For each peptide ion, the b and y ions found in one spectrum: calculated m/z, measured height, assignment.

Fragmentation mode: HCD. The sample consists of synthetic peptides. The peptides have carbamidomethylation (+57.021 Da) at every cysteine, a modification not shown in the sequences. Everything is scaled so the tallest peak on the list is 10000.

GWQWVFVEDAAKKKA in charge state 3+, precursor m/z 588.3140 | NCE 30
- 218.150 | 2109 = y2
- 244.108 | 9043 = b2
- 346.245 | 1028 = y3
- 372.167 | 2218 = b3
- 480.280 | 1085 = y9^2
- 553.814 | 5757 = y10^2
- 603.348 | 5537 = y11^2
- 616.414 | 1133 = y6
- 696.388 | 10000 = y12^2
- 760.417 | 4792 = y13^2
- 773.396 | 1912 = b13^2
- 959.552 | 2524 = y9
- 1106.620 | 2947 = y10

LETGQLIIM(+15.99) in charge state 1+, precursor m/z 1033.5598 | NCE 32
- 166.053 | 2192 = y1
- 243.134 | 1508 = b2
- 279.137 | 3015 = y2
- 344.182 | 1192 = b3
- 392.221 | 524 = y3
- 401.203 | 496 = b4
- 505.305 | 457 = y4
- 529.262 | 6377 = b5
- 642.346 | 10000 = b6
- 755.430 | 4038 = b7
- 868.514 | 489 = b8

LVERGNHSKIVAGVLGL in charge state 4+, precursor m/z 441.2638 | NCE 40
- 132.102 | 10000 = y1
- 189.123 | 3589 = y2
- 213.160 | 2323 = b2
- 403.717 | 862 = b7^2
- 511.281 | 1312 = b9^2
- 567.823 | 1219 = b10^2
- 669.368 | 1428 = b6
- 681.386 | 735 = b13^2
- 806.427 | 1719 = b7
- 893.459 | 1544 = b8
- 1021.554 | 701 = b9

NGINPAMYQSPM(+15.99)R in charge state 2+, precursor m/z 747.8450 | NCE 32
- 172.072 | 7817 = b2
- 175.119 | 585 = y1
- 285.156 | 9399 = b3
- 399.199 | 1650 = b4
- 419.207 | 1307 = y3
- 496.251 | 147 = b5
- 506.239 | 2426 = y4
- 548.749 | 3469 = y9^2
- 567.289 | 274 = b6
- 605.771 | 515 = y10^2
- 634.298 | 1948 = y5
- 698.329 | 285 = b7
- 797.361 | 3979 = y6
- 861.392 | 123 = b8
- 928.402 | 3267 = y7
- 999.439 | 1855 = y8
- 1096.491 | 10000 = y9
- 1210.534 | 4414 = y10

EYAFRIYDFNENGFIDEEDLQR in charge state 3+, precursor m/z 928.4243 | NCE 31
- 175.119 | 2771 = y1
- 416.262 | 1672 = y3
- 531.289 | 1313 = y4
- 660.331 | 1964 = y5
- 667.320 | 1526 = b5
- 789.374 | 3767 = y6
- 904.401 | 10000 = y7
- 943.467 | 3169 = b7
- 1017.485 | 7715 = y8
- 1058.494 | 3127 = b8
- 1164.553 | 1549 = y9
- 1205.563 | 1842 = b9
- 1221.575 | 2991 = y10

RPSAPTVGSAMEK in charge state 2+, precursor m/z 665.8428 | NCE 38
- 147.113 | 7798 = y1
- 254.161 | 682 = b2
- 276.155 | 5117 = y2
- 305.669 | 213 = b6^2
- 341.193 | 368 = b3
- 355.203 | 1399 = b7^2
- 383.714 | 2411 = b8^2
- 407.196 | 3159 = y3
- 412.230 | 1671 = b4
- 427.230 | 1711 = b9^2
- 462.749 | 244 = b10^2
- 478.233 | 1244 = y4
- 565.265 | 211 = y5
- 610.331 | 5386 = b6
- 622.286 | 1320 = y6
- 709.399 | 2455 = b7
- 721.355 | 302 = y7
- 766.421 | 3245 = b8
- 853.453 | 3557 = b9
- 919.455 | 658 = y9
- 924.490 | 10000 = b10
- 1055.530 | 4160 = b11
- 1174.577 | 632 = y12
- 1184.573 | 2827 = b12

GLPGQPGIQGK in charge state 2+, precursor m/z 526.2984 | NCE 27
- 147.113 | 86 = y1
- 171.113 | 240 = b2
- 204.134 | 136 = y2
- 268.166 | 38 = b3
- 325.187 | 33 = b4
- 332.193 | 115 = y3
- 364.208 | 57 = y7^2
- 441.246 | 10000 = y9^2
- 445.277 | 29 = y4
- 453.246 | 206 = b5
- 497.788 | 31 = y10^2
- 502.298 | 42 = y5
- 550.298 | 64 = b6
- 599.351 | 1448 = y6
- 607.320 | 21 = b7
- 720.404 | 32 = b8
- 727.410 | 85 = y7
- 784.431 | 263 = y8
- 848.462 | 23 = b9
- 881.484 | 668 = y9

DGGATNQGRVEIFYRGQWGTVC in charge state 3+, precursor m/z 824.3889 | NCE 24
- 179.048 | 10000 = y1
- 278.117 | 2903 = y2
- 429.197 | 557 = b9^2
- 543.252 | 515 = b11^2
- 622.265 | 498 = y5
- 832.911 | 848 = b15^2
- 925.451 | 2139 = b17^2
- 1018.490 | 1681 = b18^2
- 1047.001 | 1186 = b19^2
- 1097.525 | 4182 = b20^2
- 1147.059 | 6265 = b21^2

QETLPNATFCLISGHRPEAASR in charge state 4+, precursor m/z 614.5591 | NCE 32
- 175.119 | 1688 = y1
- 258.108 | 1019 = b2
- 393.714 | 575 = y7^2
- 404.225 | 991 = y4
- 462.244 | 594 = y8^2
- 472.240 | 790 = b4
- 485.249 | 594 = y13^3
- 490.755 | 2062 = y9^2
- 534.271 | 10000 = y10^2
- 534.272 | 10000 = y14^3
- 590.813 | 7407 = y11^2
- 591.634 | 602 = y16^3
- 630.321 | 1444 = y6
- 647.355 | 6865 = y12^2
- 661.999 | 4653 = y18^3
- 683.336 | 1313 = b6
- 727.370 | 9004 = y13^2
- 754.373 | 651 = b7
- 800.904 | 6592 = y14^2
- 851.428 | 4668 = y15^2
- 855.421 | 494 = b8
- 886.947 | 3076 = y16^2
- 943.968 | 2361 = y17^2
- 992.495 | 1729 = y18^2

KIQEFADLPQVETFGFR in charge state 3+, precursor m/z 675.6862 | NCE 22
- 175.119 | 595 = y1
- 322.187 | 448 = y2
- 370.245 | 265 = b3
- 379.209 | 1492 = y3
- 416.714 | 377 = b7^2
- 428.222 | 462 = y7^2
- 473.256 | 602 = b8^2
- 499.287 | 476 = b4
- 521.782 | 318 = b9^2
- 526.277 | 1537 = y4
- 540.777 | 10000 = y9^2
- 585.811 | 1270 = b10^2
- 597.319 | 384 = y10^2
- 627.325 | 2966 = y5
- 635.346 | 1277 = b11^2
- 646.356 | 1256 = b5
- 699.867 | 660 = b12^2
- 717.393 | 515 = b6
- 756.367 | 4060 = y6
- 832.420 | 2297 = b7
- 855.436 | 2644 = y7
- 945.504 | 6040 = b8
- 983.495 | 856 = y8
- 1080.547 | 1144 = y9
- 1170.615 | 709 = b10

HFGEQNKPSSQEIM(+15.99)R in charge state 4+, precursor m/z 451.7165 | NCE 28
- 175.119 | 3267 = y1
- 218.123 | 1497 = y3^2
- 285.135 | 3623 = b2
- 322.154 | 6230 = y2
- 342.156 | 1580 = b3
- 433.705 | 1013 = y7^2
- 435.238 | 9209 = y3
- 469.728 | 714 = b8^2
- 471.199 | 3496 = b4
- 513.244 | 3066 = b9^2
- 546.279 | 3025 = y9^2
- 556.267 | 3533 = y14^3
- 556.760 | 4729 = b10^2
- 564.281 | 10000 = y4
- 599.257 | 2839 = b5
- 685.310 | 2032 = b12^2
- 692.340 | 835 = y5
- 713.300 | 2489 = b6
- 841.395 | 1066 = b7

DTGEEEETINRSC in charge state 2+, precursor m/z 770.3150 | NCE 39
- 179.048 | 3162 = y1
- 217.082 | 3955 = b2
- 266.081 | 3237 = y2
- 274.103 | 1537 = b3
- 403.146 | 1647 = b4
- 422.182 | 3857 = y3
- 532.189 | 592 = b5
- 536.225 | 9766 = y4
- 649.309 | 5981 = y5
- 661.231 | 378 = b6
- 750.356 | 10000 = y6
- 879.399 | 8511 = y7
- 1008.441 | 6113 = y8
- 1137.484 | 4836 = y9
- 1266.527 | 696 = y10
- 1323.548 | 1743 = y11

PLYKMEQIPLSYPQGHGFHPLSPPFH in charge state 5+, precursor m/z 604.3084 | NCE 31
- 156.077 | 9458 = y1
- 211.144 | 7612 = b2
- 249.129 | 142 = y4^2
- 303.145 | 722 = y2
- 360.187 | 1114 = y9^3
- 374.207 | 1187 = b3
- 381.696 | 321 = b6^2
- 397.713 | 2549 = y7^2
- 400.198 | 1954 = y3
- 424.881 | 343 = y11^3
- 445.726 | 2203 = b7^2
- 466.243 | 410 = y8^2
- 497.251 | 10000 = y4
- 518.925 | 4426 = y14^3
- 550.794 | 588 = b9^2
- 568.288 | 667 = y10^2
- 573.279 | 740 = y15^3
- 584.283 | 4971 = y5
- 602.290 | 1086 = y16^3
- 607.336 | 249 = b10^2
- 628.322 | 145 = b16^3
- 633.343 | 757 = b5
- 636.817 | 683 = y11^2
- 639.985 | 623 = y17^3
- 650.852 | 341 = b11^2
- 665.328 | 2499 = y12^2
- 672.336 | 3730 = y18^3
- 697.367 | 634 = y6
- 710.030 | 148 = y19^3
- 729.357 | 578 = y13^2
- 777.884 | 8936 = y14^2
- 794.420 | 4468 = y7
- 859.415 | 1409 = y15^2
- 890.444 | 5605 = b7
- 902.931 | 2788 = y16^2
- 931.478 | 843 = y8
- 959.473 | 1106 = y17^2
- 1003.528 | 2773 = b8
- 1008.000 | 377 = y18^2
- 1100.581 | 158 = b9
- 1135.568 | 647 = y10
- 1272.627 | 308 = y11
- 1329.649 | 307 = y12
- 1554.760 | 139 = y14

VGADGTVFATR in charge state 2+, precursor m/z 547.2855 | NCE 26
- 157.097 | 6240 = b2
- 175.119 | 957 = y1
- 228.134 | 2869 = b3
- 276.167 | 1020 = y2
- 343.161 | 4114 = b4
- 347.204 | 2422 = y3
- 400.183 | 562 = b5
- 433.722 | 240 = y8^2
- 469.241 | 1082 = y9^2
- 494.272 | 7598 = y4
- 497.751 | 731 = y10^2
- 501.230 | 866 = b6
- 593.341 | 6519 = y5
- 600.299 | 454 = b7
- 694.388 | 2930 = y6
- 751.410 | 8667 = y7
- 866.437 | 8389 = y8
- 919.452 | 754 = b10
- 937.474 | 4773 = y9
- 994.495 | 10000 = y10